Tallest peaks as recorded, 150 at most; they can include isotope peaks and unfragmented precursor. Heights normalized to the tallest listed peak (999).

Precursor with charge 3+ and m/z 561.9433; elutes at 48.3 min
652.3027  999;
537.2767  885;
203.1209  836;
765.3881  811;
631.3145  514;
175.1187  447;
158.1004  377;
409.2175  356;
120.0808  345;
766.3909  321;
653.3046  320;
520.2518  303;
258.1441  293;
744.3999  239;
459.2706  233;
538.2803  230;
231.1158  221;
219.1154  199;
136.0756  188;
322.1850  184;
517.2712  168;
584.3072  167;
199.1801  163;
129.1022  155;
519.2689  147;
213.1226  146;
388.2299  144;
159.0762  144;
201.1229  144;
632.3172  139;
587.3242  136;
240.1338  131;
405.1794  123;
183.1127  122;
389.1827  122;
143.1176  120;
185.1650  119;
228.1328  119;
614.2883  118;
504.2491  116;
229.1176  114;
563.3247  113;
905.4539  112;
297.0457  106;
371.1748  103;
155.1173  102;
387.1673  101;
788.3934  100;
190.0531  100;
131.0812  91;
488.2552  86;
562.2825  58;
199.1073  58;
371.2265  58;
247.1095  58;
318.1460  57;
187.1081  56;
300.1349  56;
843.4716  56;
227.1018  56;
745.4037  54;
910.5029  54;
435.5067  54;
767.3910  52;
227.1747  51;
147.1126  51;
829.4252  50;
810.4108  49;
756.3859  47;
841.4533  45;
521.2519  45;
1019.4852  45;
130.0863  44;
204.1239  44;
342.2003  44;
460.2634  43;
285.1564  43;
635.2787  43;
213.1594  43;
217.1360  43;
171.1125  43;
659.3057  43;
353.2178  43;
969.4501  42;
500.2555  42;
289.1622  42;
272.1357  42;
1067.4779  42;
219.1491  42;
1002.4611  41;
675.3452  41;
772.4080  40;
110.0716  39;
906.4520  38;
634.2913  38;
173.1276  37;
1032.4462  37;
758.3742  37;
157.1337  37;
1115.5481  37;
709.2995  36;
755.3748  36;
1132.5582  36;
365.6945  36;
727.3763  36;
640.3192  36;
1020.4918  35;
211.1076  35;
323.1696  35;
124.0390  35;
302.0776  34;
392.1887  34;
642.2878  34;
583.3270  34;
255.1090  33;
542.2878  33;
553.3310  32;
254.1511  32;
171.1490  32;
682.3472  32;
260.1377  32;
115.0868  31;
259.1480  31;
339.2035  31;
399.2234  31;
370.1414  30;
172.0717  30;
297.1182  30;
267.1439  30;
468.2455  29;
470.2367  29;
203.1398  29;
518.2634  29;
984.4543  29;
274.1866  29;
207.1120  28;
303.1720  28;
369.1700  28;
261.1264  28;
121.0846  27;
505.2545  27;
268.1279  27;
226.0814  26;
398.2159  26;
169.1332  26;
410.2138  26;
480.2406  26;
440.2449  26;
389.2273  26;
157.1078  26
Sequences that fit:
1. MVSAVLNGM[Oxidation]LDQSFR: 99%
Mods: oxidation on M9
Theoretical neutral mass: 1682.8120 Da
Mass error: -2.3 ppm
Share of listed intensity explained: 57%
Bonds covered: 13 of 14
Protein's organism: Homo sapiens
Observed mass: 1682.808 Da
Order taken from the database: L6-N7
Fragment ions:
mz,ion
175.1187,y1
322.1850,y2
409.2175,y3
537.2767,y4
652.3027,y5
765.3881,y6
969.4501,y8
518.2634,y14^3
231.1158,b2
318.1460,b3
389.1827,b4
488.2552,b5
772.4080,b8
157.1078,y1-H2O
392.1887,y3-NH3
519.2689,y4-H2O
520.2518,y4-NH3
260.1377,y4-H2O^2
634.2913,y5-H2O
635.2787,y5-NH3
1019.4852,y9-CH4SO
300.1349,b3-H2O
371.1748,b4-H2O
470.2367,b5-H2O
583.3270,b6-H2O
755.3748,b8-NH3
203.1209,a2
131.0812,int(SA-CO)
143.1176,int(AV-CO)
159.0762,int(SA)
171.1125,int(AV)
172.0717,int(NG)
185.1650,int(VL-CO)
187.1081,int(VS)
201.1229,int(LD-CO)
213.1594,int(VL)
228.1328,int(LN)
229.1176,int(LD)
240.1338,int(VSA-H2O)
258.1441,int(VSA)
261.1264,int(M[Oxidation]L)
285.1564,int(LNG)
371.2265,int(SAVL)
120.0808,immonium F
121.0846,immonium F+i
204.1239,a2+i
259.1480,int(VSA)+i
521.2519,y4-NH3+i
538.2803,y4+i
653.3046,y5+i
766.3909,y6+i
767.3910,y6+2i
1020.4918,y9-CH4SO+i

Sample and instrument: The sample was sourced from Homo sapiens. Digestion protease: trypsin. For these spectra the fragmentation method was HCD.